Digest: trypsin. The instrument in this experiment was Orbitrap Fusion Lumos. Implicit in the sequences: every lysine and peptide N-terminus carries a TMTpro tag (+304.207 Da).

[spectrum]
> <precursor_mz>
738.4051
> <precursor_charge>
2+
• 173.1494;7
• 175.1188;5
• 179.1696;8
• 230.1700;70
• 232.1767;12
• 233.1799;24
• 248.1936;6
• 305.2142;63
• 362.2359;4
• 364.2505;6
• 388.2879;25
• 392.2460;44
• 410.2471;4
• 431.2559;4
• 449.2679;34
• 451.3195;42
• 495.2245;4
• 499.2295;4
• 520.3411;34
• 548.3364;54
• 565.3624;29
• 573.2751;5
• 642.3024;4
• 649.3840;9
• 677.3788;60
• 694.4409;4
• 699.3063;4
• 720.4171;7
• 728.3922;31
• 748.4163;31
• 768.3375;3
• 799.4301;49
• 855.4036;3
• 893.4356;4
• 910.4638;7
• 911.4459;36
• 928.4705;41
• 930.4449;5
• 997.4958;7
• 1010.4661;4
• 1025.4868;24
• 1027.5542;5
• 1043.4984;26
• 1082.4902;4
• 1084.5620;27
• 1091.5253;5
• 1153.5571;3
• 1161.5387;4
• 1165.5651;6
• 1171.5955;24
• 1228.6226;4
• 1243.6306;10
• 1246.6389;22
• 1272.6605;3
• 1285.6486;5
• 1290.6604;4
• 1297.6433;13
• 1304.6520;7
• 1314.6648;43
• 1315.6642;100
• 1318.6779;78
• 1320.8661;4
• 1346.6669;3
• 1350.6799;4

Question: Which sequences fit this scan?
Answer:
- SGVEAM(diox)NK, probability 0.90

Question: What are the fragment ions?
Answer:
451.3195  y1
565.3624  y2
728.3922  y3
799.4301  y4
928.4705  y5
1084.5620  y7
392.2460  b1
449.2679  b2
548.3364  b3
677.3788  b4
748.4163  b5
911.4459  b6
1025.4868  b7
910.4638  y5-H2O
431.2559  b2-H2O
893.4356  b6-H2O
364.2505  a1
520.3411  a3
649.3840  a4
720.4171  a5
997.4958  a7
305.2142  intact tag

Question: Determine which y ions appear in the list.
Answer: y1, y2, y3, y4, y5 and y7.

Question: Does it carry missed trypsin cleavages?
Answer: No.

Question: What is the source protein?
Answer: 2,4-dienoyl-CoA reductase [(3E)-enoyl-CoA-producing], mitochondrial (Decr1, Q9CQ62), residues 215 to 222.

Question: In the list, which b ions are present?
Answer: b1, b2, b3, b4, b5, b6 and b7.